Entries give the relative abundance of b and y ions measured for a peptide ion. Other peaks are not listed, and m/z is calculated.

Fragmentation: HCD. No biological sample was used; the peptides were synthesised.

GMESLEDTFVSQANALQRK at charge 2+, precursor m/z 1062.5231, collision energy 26
pic 189.069 intensité 40 (b2)
pic 303.214 intensité 120 (y2)
pic 318.112 intensité 40 (b3)
pic 405.144 intensité 120 (b4)
pic 431.272 intensité 150 (y3)
pic 518.228 intensité 130 (b5)
pic 544.357 intensité 160 (y4)
pic 615.394 intensité 140 (y5)
pic 647.271 intensité 110 (b6)
pic 681.878 intensité 80 (y12++)
pic 729.437 intensité 260 (y6)
pic 739.392 intensité 110 (y13++)
pic 762.297 intensité 180 (b7)
pic 800.474 intensité 350 (y7)
pic 803.913 intensité 160 (y14++)
pic 860.455 intensité 120 (y15++)
pic 863.345 intensité 120 (b8)
pic 903.971 intensité 230 (y16++)
pic 928.532 intensité 240 (y8)
pic 968.492 intensité 190 (y17++)
pic 989.470 intensité 30 (b18++)
pic 1010.414 intensité 100 (b9)
pic 1015.564 intensité 999 (y9)
pic 1034.012 intensité 40 (y18++)
pic 1109.482 intensité 180 (b10)
pic 1114.633 intensité 430 (y10)
pic 1261.701 intensité 320 (y11)
pic 1362.749 intensité 330 (y12)
pic 1395.610 intensité 40 (b13)
pic 1477.776 intensité 110 (y13)
pic 1606.818 intensité 50 (y14)

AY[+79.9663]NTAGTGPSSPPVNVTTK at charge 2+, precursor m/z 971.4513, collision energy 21
pic 147.113 intensité 40 (y1)
pic 248.160 intensité 70 (y2)
pic 315.074 intensité 10 (b2)
pic 349.208 intensité 270 (y3)
pic 429.117 intensité 90 (b3)
pic 448.277 intensité 60 (y4)
pic 530.165 intensité 190 (b4)
pic 562.320 intensité 190 (y5)
pic 601.202 intensité 270 (b5)
pic 658.223 intensité 100 (b6)
pic 671.354 intensité 10 (y14++)
pic 757.396 intensité 20 (y16++)
pic 758.441 intensité 50 (y7)
pic 759.271 intensité 290 (b7)
pic 814.418 intensité 130 (y17++)
pic 816.292 intensité 170 (b8)
pic 855.493 intensité 999 (y8)
pic 942.525 intensité 220 (y9)
pic 1000.377 intensité 70 (b10)
pic 1029.557 intensité 20 (y10)
pic 1087.409 intensité 240 (b11)
pic 1126.610 intensité 470 (y11)
pic 1183.632 intensité 689 (y12)
pic 1284.679 intensité 160 (y13)
pic 1341.701 intensité 529 (y14)
pic 1380.583 intensité 70 (b14)
pic 1412.738 intensité 160 (y15)
pic 1494.626 intensité 20 (b15)
pic 1513.786 intensité 40 (y16)
pic 1593.694 intensité 120 (b16)
pic 1694.742 intensité 20 (b17)

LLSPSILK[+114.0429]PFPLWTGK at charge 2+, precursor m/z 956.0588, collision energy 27
pic 204.134 intensité 50 (y2)
pic 227.175 intensité 90 (b2)
pic 305.182 intensité 160 (y3)
pic 314.207 intensité 80 (b3)
pic 411.260 intensité 50 (b4)
pic 491.261 intensité 110 (y4)
pic 498.292 intensité 80 (b5)
pic 611.376 intensité 60 (b6)
pic 650.874 intensité 40 (y10++)
pic 701.398 intensité 210 (y6)
pic 724.460 intensité 80 (b7)
pic 799.459 intensité 989 (y13++)
pic 842.975 intensité 649 (y14++)
pic 848.466 intensité 50 (y7)
pic 899.517 intensité 40 (y15++)
pic 945.519 intensité 999 (y8)
pic 966.598 intensité 280 (b8)
pic 1187.657 intensité 370 (y9)
pic 1210.719 intensité 60 (b10)
pic 1300.741 intensité 330 (y10)
pic 1413.825 intensité 50 (y11)
pic 1420.856 intensité 30 (b12)
pic 1500.857 intensité 40 (y12)
pic 1597.910 intensité 100 (y13)
pic 1684.942 intensité 40 (y14)

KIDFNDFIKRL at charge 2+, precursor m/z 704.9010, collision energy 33
pic 132.102 intensité 31 (y1)
pic 242.186 intensité 169 (b2)
pic 288.203 intensité 169 (y2)
pic 357.213 intensité 231 (b3)
pic 416.298 intensité 200 (y3)
pic 453.264 intensité 46 (y7++)
pic 504.282 intensité 46 (b4)
pic 526.798 intensité 108 (y8++)
pic 529.382 intensité 123 (y4)
pic 584.311 intensité 354 (y9++)
pic 639.354 intensité 77 (b10++)
pic 640.854 intensité 184 (y10++)
pic 676.450 intensité 523 (y5)
pic 733.352 intensité 108 (b6)
pic 791.477 intensité 200 (y6)
pic 880.420 intensité 15 (b7)
pic 905.520 intensité 354 (y7)
pic 993.504 intensité 46 (b8)
pic 1052.589 intensité 477 (y8)
pic 1167.616 intensité 999 (y9)
pic 1280.700 intensité 323 (y10)